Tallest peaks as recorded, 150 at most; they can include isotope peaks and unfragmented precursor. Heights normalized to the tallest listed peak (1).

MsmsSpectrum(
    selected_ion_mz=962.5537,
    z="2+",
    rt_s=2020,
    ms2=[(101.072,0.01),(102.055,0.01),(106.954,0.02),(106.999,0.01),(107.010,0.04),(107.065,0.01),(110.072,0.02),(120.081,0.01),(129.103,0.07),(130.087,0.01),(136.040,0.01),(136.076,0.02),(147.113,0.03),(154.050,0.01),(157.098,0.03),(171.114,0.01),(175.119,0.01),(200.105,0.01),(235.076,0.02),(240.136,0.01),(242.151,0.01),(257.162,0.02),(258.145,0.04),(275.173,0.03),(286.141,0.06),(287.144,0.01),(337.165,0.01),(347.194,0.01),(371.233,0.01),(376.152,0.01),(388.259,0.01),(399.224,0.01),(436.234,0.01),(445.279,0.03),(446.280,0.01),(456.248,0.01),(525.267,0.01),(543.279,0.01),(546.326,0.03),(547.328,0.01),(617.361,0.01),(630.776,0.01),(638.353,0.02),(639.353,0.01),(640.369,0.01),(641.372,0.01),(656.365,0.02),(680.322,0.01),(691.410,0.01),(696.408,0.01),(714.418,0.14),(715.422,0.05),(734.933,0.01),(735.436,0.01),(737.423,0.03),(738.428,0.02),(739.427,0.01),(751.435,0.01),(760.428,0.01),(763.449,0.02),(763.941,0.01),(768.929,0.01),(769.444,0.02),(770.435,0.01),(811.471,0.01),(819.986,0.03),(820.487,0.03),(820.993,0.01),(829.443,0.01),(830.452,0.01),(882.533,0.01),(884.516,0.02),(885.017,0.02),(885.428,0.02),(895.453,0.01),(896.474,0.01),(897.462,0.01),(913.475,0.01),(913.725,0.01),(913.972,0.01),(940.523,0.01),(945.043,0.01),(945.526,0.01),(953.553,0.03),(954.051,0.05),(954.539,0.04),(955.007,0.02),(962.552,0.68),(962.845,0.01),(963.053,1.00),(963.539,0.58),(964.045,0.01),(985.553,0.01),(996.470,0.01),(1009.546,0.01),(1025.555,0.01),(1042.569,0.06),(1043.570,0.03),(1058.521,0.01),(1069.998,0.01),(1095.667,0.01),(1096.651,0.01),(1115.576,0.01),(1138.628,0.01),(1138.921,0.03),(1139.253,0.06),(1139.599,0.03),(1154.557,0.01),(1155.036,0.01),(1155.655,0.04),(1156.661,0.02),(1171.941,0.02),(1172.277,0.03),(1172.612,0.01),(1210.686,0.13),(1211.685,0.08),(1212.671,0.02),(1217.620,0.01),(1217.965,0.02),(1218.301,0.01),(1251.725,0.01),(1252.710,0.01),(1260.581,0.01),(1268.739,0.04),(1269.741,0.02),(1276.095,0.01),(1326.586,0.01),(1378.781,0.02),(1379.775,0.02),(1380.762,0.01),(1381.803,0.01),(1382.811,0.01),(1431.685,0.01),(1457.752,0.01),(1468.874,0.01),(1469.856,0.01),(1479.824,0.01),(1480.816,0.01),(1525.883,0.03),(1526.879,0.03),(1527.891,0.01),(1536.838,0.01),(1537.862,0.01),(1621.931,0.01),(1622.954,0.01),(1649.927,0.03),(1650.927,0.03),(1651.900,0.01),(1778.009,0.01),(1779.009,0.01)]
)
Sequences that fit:
  GVEIGSLLLGRDPATGLQK (confidence 0.99)
Mods: none; Formula: C84H146N24O27; Calculated mass: 1923.0789 Da; Matched intensity: 69%; Bonds covered: 17 of 18; Species: Nitratidesulfovibrio vulgaris; Measured neutral mass: 1923.093 Da; Stretches of unproven order: G1-V2
Assigned peaks: prec++ isotope (963.05), prec++ (962.55), y(7) (714.42), b(12) (1210.69), b(12) isotope (1211.69), a(2) (129.10), y(10) (1042.57), b(3) (286.14), prec-NH3++ (954.05), y(7) isotope (715.42), a(3) (258.15), y(11) (1155.66), y(12) (1268.74), y(2) (275.17), y(15) (1525.88), y(10) isotope (1043.57), b(2) (157.10), y(4) (445.28), y(5) (546.33), y(16)++ isotope (820.49), prec-H2O++ (953.55), b(17) isotope (1650.93), b(17) (1649.93), y(16)++ (819.99), y(1) (147.11), y(15) isotope (1526.88), y(12) isotope (1269.74), b(8) (769.44), y(17)++ isotope (885.02), y(11) isotope (1156.66), b(14) isotope (1379.78), y(2)-H2O (257.16), b(7) (656.37), y(17)++ (884.52), b(14) (1378.78), y(15)++ (763.45), b(7)-H2O (638.35), y(10)-NH3 (1025.56), b(11) (1095.67), y(1)-NH3 (130.09), b(16) (1536.84), b(6) (543.28), y(8) (829.44), y(3) (388.26), Imm-Q (101.07), Imm-E (102.06), b(4) (399.22), b(15) (1479.82), b(8)-H2O (751.44), y(11)-NH3 (1138.63), b(6)-H2O (525.27), b(9) (882.53), y(14) (1468.87), b(15) isotope (1480.82), y(3)-NH3 (371.23), y(14)++ isotope (735.44), y(12)-NH3 (1251.73), y(16)-NH3 (1621.93), y(9) (985.55), b(3) isotope (287.14), b(16)++ (768.93), y(8) isotope (830.45), y(4) isotope (446.28), y(5) isotope (547.33), b(18) isotope (1779.01), b(7)-H2O isotope (639.35), y(15) 2nd isotope (1527.89), y(13)++ (691.41), internal LQ (242.15), y(14)++ (734.93), b(5) (456.25), y(16)++ 2nd isotope (820.99), internal IG (171.11), y(7)-H2O (696.41), y(6) (617.36), b(18) (1778.01), y(16)-NH3++ (811.47)

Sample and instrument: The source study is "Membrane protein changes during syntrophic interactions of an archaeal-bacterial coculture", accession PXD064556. Organisms in this study: Nitratidesulfovibrio vulgaris str. Hildenborough and Methanococcus maripaludis S2. Experimental condition: material: whole cells; medium: CCMA medium, anaerobic, 37 °C; time: stationary phase. Digestion: trypsin. The fragmentation method was HCD, and the measurements were made on Orbitrap Exploris 480.